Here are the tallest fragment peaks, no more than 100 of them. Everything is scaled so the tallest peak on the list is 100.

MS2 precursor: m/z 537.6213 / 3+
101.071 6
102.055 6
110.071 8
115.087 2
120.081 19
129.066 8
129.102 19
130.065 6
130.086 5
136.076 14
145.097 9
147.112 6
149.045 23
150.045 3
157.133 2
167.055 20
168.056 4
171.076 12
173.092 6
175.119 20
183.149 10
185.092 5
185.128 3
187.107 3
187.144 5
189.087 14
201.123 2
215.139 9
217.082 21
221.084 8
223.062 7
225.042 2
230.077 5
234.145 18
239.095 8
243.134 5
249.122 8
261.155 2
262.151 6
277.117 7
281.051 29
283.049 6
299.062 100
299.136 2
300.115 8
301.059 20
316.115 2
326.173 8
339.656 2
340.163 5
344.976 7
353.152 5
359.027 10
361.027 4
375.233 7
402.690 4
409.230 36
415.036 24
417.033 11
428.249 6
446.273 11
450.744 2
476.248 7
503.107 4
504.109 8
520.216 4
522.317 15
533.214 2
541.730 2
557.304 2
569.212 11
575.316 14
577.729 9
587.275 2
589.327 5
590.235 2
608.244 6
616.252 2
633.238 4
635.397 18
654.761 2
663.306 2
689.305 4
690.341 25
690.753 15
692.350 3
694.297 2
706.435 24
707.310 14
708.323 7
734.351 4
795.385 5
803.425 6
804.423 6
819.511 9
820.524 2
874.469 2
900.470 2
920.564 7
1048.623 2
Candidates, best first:
1) TDTASSGATLALLPHR, 0.99
Modifications: none
Calculated monoisotopic mass: 1609.8424 Da
Precursor mass error: -0.2 ppm
Explained intensity: 20%
Bond coverage: 9 of 15
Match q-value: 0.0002
Observed mass: 1609.842 Da
Residues the ladder does not order: T1-D2, T3-S6, G7-A8, P14-H15
Labelled peaks: {"110.071": "H immonium", "175.119": "y1", "189.087": "a2", "217.082": "b2", "300.115": "b3-H2O", "409.230": "y3", "522.317": "y4", "635.397": "y5", "706.435": "y6", "819.511": "y7", "920.564": "y8", "1048.623": "y10"}
Apparently also in the isolation window: YGHSYVPLDEALSR/3 at m/z 536.27, with y2 262.151, y3 375.233, y4 446.273, y5 575.316, b5 608.244, y6 690.341, b6 707.310, y7 803.425

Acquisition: Protein cleavage by trypsin. Acquisition: HCD on Q Exactive HF.